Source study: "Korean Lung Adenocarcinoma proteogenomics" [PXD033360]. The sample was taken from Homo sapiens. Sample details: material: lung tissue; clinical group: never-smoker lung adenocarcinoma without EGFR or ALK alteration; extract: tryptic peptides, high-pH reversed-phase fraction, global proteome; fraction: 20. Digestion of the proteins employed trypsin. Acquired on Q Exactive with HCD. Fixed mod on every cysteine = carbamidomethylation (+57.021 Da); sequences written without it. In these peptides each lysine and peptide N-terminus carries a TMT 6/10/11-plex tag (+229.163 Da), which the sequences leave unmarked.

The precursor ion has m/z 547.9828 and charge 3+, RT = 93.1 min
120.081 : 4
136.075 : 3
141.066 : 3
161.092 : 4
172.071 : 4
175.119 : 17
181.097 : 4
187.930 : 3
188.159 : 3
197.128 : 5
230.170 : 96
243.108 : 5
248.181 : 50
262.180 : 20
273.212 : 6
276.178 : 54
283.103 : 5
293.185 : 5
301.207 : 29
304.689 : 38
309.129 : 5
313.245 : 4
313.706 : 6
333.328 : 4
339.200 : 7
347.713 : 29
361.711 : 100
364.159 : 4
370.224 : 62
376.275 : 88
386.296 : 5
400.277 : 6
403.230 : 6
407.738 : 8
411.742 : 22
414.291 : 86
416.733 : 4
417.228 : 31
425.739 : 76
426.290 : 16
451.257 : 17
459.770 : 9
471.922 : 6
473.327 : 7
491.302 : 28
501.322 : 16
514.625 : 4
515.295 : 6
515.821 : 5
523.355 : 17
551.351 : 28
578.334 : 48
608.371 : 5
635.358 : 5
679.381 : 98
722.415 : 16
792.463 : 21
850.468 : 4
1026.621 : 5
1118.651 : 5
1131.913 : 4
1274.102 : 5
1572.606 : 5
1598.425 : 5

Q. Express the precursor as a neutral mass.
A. The expression (m/z − 1.00728) × 3 evaluates to 1640.927 Da.

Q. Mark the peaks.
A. y_1 376.275; y_2 491.302; y_3 578.334; y_4 679.381; y_5 792.463; b_1 301.207; b_2 414.291; b_3 551.351; b_3^2 276.178; b_4 608.371; b_4^2 304.689; b_5 722.415; b_5^2 361.711; b_6 850.468; b_6^2 425.739; b_6-H2O^2 416.733; b_6-NH3^2 417.228; a_1 273.212; a_2 386.296; a_3 523.355; int(GN) 172.071; int(NQ) 243.108; int(HGN) 309.129; tag ion 230.170

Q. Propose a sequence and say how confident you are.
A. ALHGNQITSDK (0.99)

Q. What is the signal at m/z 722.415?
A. The ion observed at m/z 722.415 is b_5. It represents the first 5 residues (ALHGN), charge 1+.

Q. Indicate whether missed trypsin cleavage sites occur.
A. No missed cleavages.